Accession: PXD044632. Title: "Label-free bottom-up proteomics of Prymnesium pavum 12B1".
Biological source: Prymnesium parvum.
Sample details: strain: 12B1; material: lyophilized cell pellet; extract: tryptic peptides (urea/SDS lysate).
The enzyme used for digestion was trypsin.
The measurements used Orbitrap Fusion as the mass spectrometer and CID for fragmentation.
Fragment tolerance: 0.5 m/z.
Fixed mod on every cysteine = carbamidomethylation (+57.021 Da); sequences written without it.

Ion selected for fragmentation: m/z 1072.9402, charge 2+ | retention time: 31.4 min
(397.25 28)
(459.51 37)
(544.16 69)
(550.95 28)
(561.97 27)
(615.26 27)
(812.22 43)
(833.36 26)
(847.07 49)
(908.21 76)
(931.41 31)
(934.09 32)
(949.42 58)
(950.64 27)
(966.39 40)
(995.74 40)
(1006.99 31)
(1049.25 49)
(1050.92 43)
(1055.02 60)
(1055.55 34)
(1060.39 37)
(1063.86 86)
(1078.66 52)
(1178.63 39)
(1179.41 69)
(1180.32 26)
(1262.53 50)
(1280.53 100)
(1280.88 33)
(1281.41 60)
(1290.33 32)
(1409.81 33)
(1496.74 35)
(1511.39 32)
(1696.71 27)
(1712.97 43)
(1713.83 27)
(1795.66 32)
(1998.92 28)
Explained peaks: {"949.42": "y8", "1078.66": "y9 +E", "1179.41": "y10 +T", "1280.53": "y11 +T", "1409.81": "y12 +E", "1496.74": "y13 +S", "1712.97": "y15 +ES", "561.97": "b5", "966.39": "b9", "1998.92": "b18", "544.16": "b5-H2O", "1063.86": "prec-H2O^2", "1180.32": "y10+i", "1713.83": "y15+i"}
ID: [+27.9949]-SSETESSETTETEDKEAEK
Confidence in the match: very likely
Molecular formula: C83H133N21O45 | Monoisotopic mass: 2143.8764 Da | Precursor mass error: -4.9 ppm | Explained intensity: 41% | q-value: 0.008 | Source protein: Proteasome activator PA28 C-terminal domain-containing protein (AB1Y20_011369, A0AB34IMN9) | Position in protein: 145-163 | Order not shown by the fragments: S1-T4, T12-E18